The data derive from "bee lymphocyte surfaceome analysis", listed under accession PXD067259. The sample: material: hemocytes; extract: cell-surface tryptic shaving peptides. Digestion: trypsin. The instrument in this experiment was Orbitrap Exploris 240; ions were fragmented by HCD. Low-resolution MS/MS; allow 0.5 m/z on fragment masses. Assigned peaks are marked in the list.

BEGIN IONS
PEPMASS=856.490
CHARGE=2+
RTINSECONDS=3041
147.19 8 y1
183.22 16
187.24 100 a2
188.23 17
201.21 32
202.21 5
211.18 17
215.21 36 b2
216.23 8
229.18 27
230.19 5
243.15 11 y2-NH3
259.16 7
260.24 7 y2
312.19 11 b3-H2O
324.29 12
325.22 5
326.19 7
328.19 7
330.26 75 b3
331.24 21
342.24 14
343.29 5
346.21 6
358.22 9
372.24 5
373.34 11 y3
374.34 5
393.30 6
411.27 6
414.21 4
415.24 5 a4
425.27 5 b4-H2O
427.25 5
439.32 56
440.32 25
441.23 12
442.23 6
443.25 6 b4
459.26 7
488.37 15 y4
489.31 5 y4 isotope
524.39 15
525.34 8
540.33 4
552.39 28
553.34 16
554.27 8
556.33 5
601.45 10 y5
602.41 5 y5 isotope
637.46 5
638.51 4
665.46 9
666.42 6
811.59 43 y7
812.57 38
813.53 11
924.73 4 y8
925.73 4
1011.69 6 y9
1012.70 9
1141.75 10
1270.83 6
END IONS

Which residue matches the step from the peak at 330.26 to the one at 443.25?
The spacing comes out at 112.99. That corresponds to leucine or isoleucine (L/I), residue mass 113.08.

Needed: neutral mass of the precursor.
Using (m/z − 1.00728) × 2, the mass is 1710.965 Da.

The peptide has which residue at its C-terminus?
Lysine, i.e. K.

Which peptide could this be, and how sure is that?
TLDLEESIPLLDLIK [99%]

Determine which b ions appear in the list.
b2, b3 and b4.